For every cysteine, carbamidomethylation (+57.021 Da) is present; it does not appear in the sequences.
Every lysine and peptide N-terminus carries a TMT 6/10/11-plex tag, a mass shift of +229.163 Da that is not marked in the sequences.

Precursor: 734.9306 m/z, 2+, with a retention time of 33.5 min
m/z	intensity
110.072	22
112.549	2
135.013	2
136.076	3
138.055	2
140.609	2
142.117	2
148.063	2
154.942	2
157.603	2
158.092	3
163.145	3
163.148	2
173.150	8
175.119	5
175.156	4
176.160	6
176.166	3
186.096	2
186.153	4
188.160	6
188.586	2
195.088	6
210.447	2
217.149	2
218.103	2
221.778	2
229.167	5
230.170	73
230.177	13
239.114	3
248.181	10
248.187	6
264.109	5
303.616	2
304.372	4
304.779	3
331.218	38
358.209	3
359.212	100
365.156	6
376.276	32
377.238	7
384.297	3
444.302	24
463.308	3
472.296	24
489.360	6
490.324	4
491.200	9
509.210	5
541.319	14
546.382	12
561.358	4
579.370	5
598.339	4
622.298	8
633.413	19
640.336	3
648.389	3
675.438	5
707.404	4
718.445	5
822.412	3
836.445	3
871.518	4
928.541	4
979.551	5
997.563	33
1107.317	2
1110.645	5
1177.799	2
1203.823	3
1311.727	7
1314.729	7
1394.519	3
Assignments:
y1 +K	376.276
y2 +I	489.360
y3 +G	546.382
y4 +S	633.413
y6 +HT	871.518
y7 +G	928.541
y8 +S[-18.0106]	997.563
y9 +I	1110.645
b1 +E	359.212
b2 +I	472.296
b3 +S[-18.0106]	541.319
b4 +G	598.339
b6 +HT	836.445
y8-H2O	979.551
a1	331.218
a2	444.302
internal-GH	195.088
internal-HT	239.114
internal-S[-18.0106]GH	264.109
internal-S[-18.0106]GHT	365.156
immonium H	110.072
intact tag	230.170
Hits:
  EIS[-18.0106]GHTSGIK (90%)
Formula: C59[13C]8H111N15[15N]2O19 | Monoisotopic mass: 1467.8451 Da | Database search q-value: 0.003 | Measured neutral mass: 1467.847 Da

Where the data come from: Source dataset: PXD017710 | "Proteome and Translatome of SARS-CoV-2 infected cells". The origin of the sample is Homo sapiens. Sample conditions: run type: fraction series; material: cells; fraction: 8. The protease here was trypsin. Instrument used: Q Exactive HF. Fragmentation used: HCD.